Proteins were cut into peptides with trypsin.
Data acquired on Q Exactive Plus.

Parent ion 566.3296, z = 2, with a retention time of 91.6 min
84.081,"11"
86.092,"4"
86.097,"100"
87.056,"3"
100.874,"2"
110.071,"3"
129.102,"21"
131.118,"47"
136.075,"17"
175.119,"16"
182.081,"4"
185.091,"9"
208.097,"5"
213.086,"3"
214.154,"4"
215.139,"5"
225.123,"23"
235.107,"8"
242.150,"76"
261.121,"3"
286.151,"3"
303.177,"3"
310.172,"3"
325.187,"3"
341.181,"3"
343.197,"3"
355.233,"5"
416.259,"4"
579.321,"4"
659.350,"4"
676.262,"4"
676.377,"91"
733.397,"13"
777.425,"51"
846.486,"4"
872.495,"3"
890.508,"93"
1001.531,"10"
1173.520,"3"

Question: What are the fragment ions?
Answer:
| m/z | ion |
|---|---|
| 175.119 | y1 +R |
| 303.177 | y2 +Q |
| 416.259 | y3 +I |
| 579.321 | y4 +Y |
| 676.377 | y5 +P |
| 777.425 | y6 +T |
| 890.508 | y7 +L |
| 242.150 | b2 +LQ |
| 355.233 | b3 +L |
| 286.151 | y2-NH3 |
| 659.350 | y5-NH3 |
| 872.495 | y7-H2O |
| 1001.531 | y8-NH3 |
| 225.123 | b2-NH3 |
| 214.154 | a2 |
| 215.139 | internal LT |
| 261.121 | internal PY |
| 325.187 | internal QLT-H2O |
| 343.197 | internal QLT |
| 86.097 | imm(L/I) |
| 136.075 | imm(Y) |

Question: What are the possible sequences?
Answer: LQLTPYIQR
How sure: firm

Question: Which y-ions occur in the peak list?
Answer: y1, y2, y3, y4, y5, y6 and y7.